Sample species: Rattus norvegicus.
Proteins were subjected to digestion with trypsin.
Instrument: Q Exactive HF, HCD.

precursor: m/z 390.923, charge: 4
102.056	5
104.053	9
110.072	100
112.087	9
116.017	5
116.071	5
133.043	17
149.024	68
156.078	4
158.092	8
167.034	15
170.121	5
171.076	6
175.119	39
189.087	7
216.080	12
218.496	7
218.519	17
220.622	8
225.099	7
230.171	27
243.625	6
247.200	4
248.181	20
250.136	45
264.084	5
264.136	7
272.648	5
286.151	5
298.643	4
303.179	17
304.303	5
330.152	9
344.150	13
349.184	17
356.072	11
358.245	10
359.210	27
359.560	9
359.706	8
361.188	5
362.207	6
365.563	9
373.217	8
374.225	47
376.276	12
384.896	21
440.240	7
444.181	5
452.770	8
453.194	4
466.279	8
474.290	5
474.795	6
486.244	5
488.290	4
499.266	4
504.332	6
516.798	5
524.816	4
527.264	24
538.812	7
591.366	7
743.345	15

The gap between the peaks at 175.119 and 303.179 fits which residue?
The gap comes to 128.060. The residue that fits is glutamine (Q), residue mass 128.059.

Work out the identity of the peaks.
110.072 [imm. H], 175.119 [y1], 230.171 [cleaved tag], 527.264 [b2], 303.179 [y2], 133.043 [imm. C(cam)], 743.345 [y6], 344.150 [b3^2+], 112.087 [imm. R-NH3], 104.053 [imm. M], 220.622 [y3^2+], 158.092 [y1-NH3], 264.136 [b2^2+], 440.240 [y3], 362.207 [a1], 286.151 [y2-NH3], 444.181 [b5-H2O^2+], 102.056 [imm. E], 499.266 [a2], 453.194 [b5^2+]

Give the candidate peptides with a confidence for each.
[+229.1629]-C[+57.0215]HC[+57.0215]MSESHQR (99%)

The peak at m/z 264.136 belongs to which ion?
The identity of the m/z 264.136 peak is b2^2+: the first 2 residues (CH), charge 2+.

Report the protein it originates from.
Kin17 DNA and RNA binding protein (Kin, A0ABK0L225), residues 43 to 52.

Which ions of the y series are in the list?
y1, y2, y3 and y6.